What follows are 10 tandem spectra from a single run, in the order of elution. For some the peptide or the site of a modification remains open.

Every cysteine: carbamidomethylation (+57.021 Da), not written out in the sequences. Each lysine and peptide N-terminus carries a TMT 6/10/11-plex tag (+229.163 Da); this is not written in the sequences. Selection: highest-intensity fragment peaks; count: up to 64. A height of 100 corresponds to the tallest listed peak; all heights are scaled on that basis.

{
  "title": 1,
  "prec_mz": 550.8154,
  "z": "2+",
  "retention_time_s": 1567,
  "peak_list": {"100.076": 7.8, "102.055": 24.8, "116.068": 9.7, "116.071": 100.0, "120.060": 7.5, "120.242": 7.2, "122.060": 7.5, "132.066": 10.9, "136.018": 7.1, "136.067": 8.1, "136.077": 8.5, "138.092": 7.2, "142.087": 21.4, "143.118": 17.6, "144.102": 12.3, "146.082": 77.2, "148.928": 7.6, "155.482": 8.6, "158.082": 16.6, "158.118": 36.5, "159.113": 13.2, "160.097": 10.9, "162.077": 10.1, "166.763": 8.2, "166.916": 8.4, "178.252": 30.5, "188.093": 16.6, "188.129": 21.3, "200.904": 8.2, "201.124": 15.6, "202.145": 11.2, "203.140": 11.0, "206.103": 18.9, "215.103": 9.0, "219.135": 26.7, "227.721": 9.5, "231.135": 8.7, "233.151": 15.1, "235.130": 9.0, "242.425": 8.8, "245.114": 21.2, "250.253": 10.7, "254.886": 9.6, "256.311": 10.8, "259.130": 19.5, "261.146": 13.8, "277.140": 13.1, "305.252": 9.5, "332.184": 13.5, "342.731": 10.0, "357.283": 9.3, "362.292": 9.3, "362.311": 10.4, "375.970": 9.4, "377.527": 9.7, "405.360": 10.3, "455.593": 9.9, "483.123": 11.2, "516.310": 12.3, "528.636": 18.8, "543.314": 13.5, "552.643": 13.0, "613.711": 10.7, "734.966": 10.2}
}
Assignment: unassigned

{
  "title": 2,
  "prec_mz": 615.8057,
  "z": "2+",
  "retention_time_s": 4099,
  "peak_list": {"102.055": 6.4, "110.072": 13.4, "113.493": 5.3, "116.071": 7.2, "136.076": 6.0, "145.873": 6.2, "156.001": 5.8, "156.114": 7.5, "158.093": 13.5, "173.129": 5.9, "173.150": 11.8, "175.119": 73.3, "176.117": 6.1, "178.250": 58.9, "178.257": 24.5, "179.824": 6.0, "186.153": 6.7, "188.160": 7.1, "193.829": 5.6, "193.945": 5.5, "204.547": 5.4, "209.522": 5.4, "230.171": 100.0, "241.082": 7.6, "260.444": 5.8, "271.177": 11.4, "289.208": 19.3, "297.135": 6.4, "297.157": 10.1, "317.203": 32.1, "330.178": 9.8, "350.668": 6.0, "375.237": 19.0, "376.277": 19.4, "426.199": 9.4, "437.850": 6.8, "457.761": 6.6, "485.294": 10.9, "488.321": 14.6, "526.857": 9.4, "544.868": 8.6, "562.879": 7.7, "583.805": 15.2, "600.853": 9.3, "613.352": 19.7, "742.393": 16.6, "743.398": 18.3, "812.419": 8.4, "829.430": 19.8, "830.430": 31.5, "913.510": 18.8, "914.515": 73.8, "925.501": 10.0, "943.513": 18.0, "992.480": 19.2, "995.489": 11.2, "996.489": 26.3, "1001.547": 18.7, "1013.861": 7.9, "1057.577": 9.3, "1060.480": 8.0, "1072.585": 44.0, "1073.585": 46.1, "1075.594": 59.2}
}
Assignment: not identified
Some peaks fit a peptide that may have been co-isolated: SPAQESLLR, charge 2, m/z 615.36; its peaks: y1 175.119, b3 485.294, y4 488.321, b4 613.352, b5 742.393, b6 829.430, y8 913.510

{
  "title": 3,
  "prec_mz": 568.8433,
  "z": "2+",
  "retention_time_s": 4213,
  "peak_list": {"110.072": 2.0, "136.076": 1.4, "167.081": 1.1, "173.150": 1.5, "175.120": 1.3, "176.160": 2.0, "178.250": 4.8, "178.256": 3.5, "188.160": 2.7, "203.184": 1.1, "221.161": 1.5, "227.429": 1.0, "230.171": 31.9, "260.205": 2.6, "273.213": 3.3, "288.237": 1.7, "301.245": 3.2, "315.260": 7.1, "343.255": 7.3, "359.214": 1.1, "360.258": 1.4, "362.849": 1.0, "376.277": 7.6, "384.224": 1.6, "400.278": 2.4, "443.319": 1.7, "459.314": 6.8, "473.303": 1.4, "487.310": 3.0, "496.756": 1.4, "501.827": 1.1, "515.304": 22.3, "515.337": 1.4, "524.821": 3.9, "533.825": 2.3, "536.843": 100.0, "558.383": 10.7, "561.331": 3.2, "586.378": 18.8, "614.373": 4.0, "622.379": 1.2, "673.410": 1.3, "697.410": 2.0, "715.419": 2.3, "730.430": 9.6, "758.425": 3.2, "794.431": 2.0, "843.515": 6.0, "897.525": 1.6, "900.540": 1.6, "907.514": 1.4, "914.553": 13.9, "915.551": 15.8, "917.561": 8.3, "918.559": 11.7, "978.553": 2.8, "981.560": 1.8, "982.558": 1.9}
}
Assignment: IGYTRAAR (prob. 0.35)
Interpreted peaks: y1 175.120, y4 473.303, y7 794.431, b1 343.255, b2 400.278, a1 315.260, Imm-Y 136.076, tag ion 230.171

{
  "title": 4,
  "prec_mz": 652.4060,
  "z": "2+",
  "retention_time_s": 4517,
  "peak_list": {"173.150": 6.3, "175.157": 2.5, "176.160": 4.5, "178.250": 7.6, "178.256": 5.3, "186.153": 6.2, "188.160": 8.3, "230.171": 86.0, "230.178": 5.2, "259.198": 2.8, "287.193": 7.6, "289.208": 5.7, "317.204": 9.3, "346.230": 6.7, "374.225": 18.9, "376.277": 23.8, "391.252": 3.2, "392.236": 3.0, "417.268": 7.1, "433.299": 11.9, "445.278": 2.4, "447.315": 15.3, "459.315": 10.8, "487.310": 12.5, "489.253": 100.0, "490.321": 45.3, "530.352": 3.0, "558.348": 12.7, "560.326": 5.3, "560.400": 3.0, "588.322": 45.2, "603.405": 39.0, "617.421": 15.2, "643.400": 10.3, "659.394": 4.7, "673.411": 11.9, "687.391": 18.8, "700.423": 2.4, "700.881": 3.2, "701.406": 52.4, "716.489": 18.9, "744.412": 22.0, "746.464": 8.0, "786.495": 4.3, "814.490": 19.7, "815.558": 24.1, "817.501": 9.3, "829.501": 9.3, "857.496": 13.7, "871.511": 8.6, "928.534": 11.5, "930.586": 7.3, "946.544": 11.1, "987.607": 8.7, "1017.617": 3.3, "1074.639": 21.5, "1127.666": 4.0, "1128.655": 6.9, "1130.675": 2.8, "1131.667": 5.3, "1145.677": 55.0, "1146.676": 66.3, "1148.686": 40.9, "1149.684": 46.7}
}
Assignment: SGDVIIGGK (prob. 0.99)
Error: +4.7 ppm
Explained intensity: 54%
Cleavages seen: 8 of 8
Interpreted peaks: y1 376.277, y2 433.299, y3 490.321, y4 603.405, y5 716.489, y6 815.558, y7 930.586, y8 987.607, b1 317.204, b2 374.225, b3 489.253, b4 588.322, b5 701.406, b6 814.490, b7 871.511, b8 928.534, a1 289.208, a2 346.230, a4 560.326, a5 673.411, a6 786.495, precursor-H2O²⁺ 643.400, tag ion 230.171

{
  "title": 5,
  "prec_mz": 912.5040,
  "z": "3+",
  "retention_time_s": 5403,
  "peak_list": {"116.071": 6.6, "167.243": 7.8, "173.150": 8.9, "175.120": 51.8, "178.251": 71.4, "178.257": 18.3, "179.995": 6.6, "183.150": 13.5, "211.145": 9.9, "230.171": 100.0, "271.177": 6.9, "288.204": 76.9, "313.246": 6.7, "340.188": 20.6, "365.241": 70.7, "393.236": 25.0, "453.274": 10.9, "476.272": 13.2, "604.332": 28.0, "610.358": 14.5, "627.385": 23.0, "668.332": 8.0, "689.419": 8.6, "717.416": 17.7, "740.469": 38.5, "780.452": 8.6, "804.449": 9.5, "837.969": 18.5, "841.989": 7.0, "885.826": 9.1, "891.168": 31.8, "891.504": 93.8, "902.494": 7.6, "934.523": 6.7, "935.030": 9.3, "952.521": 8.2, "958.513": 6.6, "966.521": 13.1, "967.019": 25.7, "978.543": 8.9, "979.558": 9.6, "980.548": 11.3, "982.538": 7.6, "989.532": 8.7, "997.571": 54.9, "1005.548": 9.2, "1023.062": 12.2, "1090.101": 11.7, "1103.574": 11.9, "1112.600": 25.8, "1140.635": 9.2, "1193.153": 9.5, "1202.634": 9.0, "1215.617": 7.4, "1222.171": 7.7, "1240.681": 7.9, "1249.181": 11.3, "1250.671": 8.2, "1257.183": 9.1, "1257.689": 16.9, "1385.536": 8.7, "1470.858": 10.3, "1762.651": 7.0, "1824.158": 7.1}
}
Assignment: YM[Oxidation]QLSGQNVKDQELPLEIR (prob. 0.99)
Error: +6.3 ppm
Explained intensity: 66%
Cleavages seen: 10 of 18
Interpreted peaks: y1 175.120, y2 288.204, y5 627.385, y6 740.469, y8 997.571, y9 1112.600, y12²⁺ 841.989, y14²⁺ 934.523, b1 393.236, b3 668.332, y2-NH3 271.177, y5-NH3 610.358, y8-H2O 979.558, y8-NH3 980.548, y17-NH3²⁺ 1090.101, b2-CH4SO 476.272, b3-CH4SO 604.332, b4-CH4SO 717.416, b5-CH4SO 804.449, b7-CH4SO 989.532, b8-CH4SO 1103.574, b9-CH4SO 1202.634, a1 365.241, precursor-CH4SO³⁺ 891.168, ELP internal 340.188, ELPL internal 453.274, tag ion 230.171, precursor-CH4SO³⁺ 13C 891.504, y14²⁺ 13C 935.030

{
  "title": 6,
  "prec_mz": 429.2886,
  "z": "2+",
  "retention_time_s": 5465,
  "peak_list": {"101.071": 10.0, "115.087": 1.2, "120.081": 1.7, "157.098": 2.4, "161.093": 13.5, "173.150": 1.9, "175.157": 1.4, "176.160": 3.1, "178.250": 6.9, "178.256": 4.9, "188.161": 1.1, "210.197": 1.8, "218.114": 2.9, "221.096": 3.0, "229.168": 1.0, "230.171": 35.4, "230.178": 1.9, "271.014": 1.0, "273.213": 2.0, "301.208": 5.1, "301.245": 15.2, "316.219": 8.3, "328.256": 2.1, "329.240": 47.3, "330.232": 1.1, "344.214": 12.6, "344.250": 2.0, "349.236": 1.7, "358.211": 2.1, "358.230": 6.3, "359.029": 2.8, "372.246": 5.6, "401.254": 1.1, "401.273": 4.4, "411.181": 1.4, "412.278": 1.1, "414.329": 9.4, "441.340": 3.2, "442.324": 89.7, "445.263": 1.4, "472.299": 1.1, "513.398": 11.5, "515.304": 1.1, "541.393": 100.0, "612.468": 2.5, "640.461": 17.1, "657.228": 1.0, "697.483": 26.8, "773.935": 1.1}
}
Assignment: unknown

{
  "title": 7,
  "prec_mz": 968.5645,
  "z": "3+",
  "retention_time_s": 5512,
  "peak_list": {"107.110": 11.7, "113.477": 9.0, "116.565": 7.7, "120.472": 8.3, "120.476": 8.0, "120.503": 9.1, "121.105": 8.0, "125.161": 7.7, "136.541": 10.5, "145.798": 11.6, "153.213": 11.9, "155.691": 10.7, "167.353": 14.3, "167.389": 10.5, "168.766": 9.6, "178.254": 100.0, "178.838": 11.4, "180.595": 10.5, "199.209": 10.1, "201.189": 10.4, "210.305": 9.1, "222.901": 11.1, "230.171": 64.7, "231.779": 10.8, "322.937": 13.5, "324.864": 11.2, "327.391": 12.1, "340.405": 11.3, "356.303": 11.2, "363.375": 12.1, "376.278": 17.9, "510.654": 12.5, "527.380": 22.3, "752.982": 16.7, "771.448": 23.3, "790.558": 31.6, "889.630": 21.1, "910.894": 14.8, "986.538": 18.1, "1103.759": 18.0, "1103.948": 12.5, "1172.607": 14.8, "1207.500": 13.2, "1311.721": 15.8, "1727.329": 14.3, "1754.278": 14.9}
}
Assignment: IIAEDSQGENLSQSVTIVGKK (prob. 0.90)
Error: +4.6 ppm
Explained intensity: 34%
Cleavages seen: 9 of 20
Interpreted peaks: y1 376.278, y3 790.558, y4 889.630, y6 1103.759, y10²⁺ 752.982, b3 527.380, b5 771.448, b7 986.538, b9 1172.607, tag ion 230.171

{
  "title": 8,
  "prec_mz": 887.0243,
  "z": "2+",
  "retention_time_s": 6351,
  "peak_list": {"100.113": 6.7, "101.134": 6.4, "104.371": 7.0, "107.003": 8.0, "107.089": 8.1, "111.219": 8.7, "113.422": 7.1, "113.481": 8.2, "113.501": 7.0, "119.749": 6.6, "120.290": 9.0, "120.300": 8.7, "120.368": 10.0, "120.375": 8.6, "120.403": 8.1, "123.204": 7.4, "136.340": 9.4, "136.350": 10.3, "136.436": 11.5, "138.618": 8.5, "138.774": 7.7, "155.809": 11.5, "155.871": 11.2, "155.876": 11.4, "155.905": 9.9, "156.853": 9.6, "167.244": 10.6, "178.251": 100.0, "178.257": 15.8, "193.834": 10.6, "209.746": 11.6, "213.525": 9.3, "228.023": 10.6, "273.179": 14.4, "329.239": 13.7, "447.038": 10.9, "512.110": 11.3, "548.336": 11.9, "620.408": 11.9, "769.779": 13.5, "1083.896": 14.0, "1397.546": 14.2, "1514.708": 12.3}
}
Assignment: unassigned

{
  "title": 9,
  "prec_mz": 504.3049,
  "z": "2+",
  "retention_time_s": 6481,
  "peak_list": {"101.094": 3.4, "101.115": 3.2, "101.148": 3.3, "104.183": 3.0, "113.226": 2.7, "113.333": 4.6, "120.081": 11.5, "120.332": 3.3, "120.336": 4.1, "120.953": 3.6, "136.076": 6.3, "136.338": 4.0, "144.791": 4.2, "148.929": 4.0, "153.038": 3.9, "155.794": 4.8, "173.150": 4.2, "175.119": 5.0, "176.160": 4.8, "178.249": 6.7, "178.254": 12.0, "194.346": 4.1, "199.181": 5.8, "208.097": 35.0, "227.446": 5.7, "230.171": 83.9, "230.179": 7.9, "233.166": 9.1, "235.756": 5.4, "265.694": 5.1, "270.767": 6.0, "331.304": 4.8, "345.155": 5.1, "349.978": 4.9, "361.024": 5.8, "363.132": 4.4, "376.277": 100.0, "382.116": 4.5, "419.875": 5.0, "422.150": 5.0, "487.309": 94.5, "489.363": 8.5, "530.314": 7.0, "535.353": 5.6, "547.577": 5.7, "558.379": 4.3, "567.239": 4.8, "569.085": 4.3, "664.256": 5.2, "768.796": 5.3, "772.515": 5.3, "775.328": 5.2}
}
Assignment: no reliable match

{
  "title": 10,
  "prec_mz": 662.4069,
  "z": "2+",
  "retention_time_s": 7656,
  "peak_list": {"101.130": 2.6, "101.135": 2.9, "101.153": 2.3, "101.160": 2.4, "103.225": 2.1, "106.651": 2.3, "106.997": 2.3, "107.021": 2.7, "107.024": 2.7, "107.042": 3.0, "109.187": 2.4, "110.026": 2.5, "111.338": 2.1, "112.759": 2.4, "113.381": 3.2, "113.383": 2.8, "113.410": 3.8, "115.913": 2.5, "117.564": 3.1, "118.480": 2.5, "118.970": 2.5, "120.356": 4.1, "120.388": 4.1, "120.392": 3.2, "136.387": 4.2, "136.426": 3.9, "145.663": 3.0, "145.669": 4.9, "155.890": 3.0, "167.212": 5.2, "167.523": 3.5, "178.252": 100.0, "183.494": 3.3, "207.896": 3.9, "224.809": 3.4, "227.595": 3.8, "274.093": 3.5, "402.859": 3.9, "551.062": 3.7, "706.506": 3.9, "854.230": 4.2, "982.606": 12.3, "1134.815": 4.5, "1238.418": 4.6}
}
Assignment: not identified

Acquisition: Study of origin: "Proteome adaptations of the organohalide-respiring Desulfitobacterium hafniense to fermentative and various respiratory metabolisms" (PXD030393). The sample is from Desulfitobacterium hafniense DCB-2. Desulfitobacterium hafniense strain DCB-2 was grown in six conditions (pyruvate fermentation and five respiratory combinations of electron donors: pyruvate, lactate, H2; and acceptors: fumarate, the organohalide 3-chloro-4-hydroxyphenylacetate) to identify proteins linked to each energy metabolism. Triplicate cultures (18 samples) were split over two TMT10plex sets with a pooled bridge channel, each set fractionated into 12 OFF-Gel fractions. Conditions of this sample: strain: DCB-2; material: cells; extract: OFF-Gel peptide fraction; fraction: 03. Protein digestion was performed with trypsin. The instrument in this experiment was Orbitrap Fusion Lumos; ions were fragmented by HCD.